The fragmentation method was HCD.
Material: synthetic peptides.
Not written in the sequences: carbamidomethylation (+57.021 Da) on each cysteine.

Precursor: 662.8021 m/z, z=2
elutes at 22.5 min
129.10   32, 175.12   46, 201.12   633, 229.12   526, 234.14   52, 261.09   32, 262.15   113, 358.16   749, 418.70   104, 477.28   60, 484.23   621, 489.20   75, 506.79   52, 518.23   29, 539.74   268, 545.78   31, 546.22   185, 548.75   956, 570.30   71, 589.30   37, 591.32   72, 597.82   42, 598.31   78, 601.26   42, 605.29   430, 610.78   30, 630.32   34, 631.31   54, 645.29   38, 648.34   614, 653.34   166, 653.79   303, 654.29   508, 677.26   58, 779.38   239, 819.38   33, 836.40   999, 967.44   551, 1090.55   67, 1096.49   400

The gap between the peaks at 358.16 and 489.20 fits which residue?
The two peaks differ by 131.04; this matches methionine (M), residue mass 131.04.

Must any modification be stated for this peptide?
Nope.

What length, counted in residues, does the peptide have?
The peptide is 12 residues long.

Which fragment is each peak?
* 175.12 = y1
* 262.15 = y2
* 477.28 = y4
* 591.32 = y5
* 648.34 = y6
* 779.38 = y7
* 836.40 = y8
* 418.70 = y8^2
* 967.44 = y9
* 484.23 = y9^2
* 1096.49 = y10
* 548.75 = y10^2
* 605.29 = y11^2
* 229.12 = b2
* 358.16 = b3
* 489.20 = b4
* 546.22 = b5
* 677.26 = b6
* 631.31 = y6-NH3
* 819.38 = y8-NH3
* 539.74 = y10-H2O^2
* 201.12 = a2
* 518.23 = a5
* 653.79 = prec-H2O^2
* 654.29 = prec-NH3^2
* 261.09 = internal-EM

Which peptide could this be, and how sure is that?
DIEMGMGNSKSR
ID confidence: 99%

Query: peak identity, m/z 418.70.
The ion at m/z 418.70 is y8^2, corresponding to the last 8 residues (GMGNSKSR), charge 2+.